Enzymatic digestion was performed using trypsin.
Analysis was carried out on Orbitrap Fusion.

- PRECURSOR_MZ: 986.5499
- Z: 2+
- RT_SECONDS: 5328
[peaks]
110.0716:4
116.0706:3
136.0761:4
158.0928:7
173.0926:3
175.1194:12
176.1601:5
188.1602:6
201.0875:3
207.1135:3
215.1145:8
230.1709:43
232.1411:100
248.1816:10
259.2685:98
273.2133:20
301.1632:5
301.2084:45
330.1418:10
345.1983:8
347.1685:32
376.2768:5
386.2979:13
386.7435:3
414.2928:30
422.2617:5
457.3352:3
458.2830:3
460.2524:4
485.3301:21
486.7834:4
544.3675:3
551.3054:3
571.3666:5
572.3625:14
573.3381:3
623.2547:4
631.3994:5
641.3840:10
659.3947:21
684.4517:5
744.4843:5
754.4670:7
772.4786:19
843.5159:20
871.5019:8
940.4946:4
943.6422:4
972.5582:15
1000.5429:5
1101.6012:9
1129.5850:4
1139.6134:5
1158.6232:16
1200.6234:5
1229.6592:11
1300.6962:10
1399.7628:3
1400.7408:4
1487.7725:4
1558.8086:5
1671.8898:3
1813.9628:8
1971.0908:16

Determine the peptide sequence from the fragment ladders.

Precursor m/z 986.5499, charge 2+, neutral mass 1971.085 Da.

y series (read from the C-terminus; start 19.018, water plus a proton):
y1 175.1194: +156.1016 = R
y2 232.1411: +57.0217 = G
y3 347.1685: +115.0274 = a mass that would fit D
y4 460.2524: +113.0839 = L/I
y5 573.3381: +113.0857 = L/I
y? 871.5019: +298.1638 = unidentified residues
y? 1000.5429: +129.0410 = E
y? 1129.5850: +129.0421 = E
y? 1200.6234: +71.0384 = A
y? 1400.7408: +200.1174 = a gap (could be L/I + S, or T + V, in either order)
y? 1487.7725: +87.0317 = S
y? 1558.8086: +71.0361 = A
y? 1671.8898: +113.0812 = L/I
Beyond the last y ion, up to the whole peptide (MH+): 300.20 = A with the terminal +229.16

b series, N-terminal end first, starting from the mass of a proton (1.007):
b1 301.2084: +300.2011 = A with the terminal +229.16
b2 414.2928: +113.0844 = L/I
b3 485.3301: +71.0373 = A
b4 572.3625: +87.0324 = S
b5 659.3947: +87.0322 = S
b6 772.4786: +113.0839 = L/I
b7 843.5159: +71.0373 = A
b8 972.5582: +129.0423 = E
b9 1101.6012: +129.0430 = E
b10 1158.6232: +57.0220 = G
b11 1229.6592: +71.0360 = A
b12 1300.6962: +71.0370 = A
b13 1399.7628: +99.0666 = V

Sequence with mass gaps: (tmt)-ALASSLAEEGAAVLL[115.0274]GR. L is written for L/I.

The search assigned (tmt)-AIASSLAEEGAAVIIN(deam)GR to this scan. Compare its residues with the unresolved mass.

Gap 115.0274 -> N(deam) (115.027)
The peptide's calculated mass is 1971.084 Da.

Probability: 99%
Identified fragments:
175.1194,y1+
232.1411,y2+
347.1685,y3+
460.2524,y4+
573.3381,y5+
871.5019,y9+
1000.5429,y10+
1129.5850,y11+
1200.6234,y12+
1400.7408,y14+
1487.7725,y15+
1558.8086,y16+
1671.8898,y17+
301.2084,b1+
414.2928,b2+
485.3301,b3+
572.3625,b4+
659.3947,b5+
772.4786,b6+
843.5159,b7+
972.5582,b8+
1101.6012,b9+
1158.6232,b10+
1229.6592,b11+
1300.6962,b12+
1399.7628,b13+
158.0928,y1-NH3+
215.1145,y2-NH3+
330.1418,y3-NH3+
641.3840,b5-H2O+
754.4670,b6-H2O+
273.2133,a1+
386.2979,a2+
457.3352,a3+
544.3675,a4+
631.3994,a5+
744.4843,a6+
173.0926,int. AE-CO
201.0875,int. AE
230.1709,cleaved tag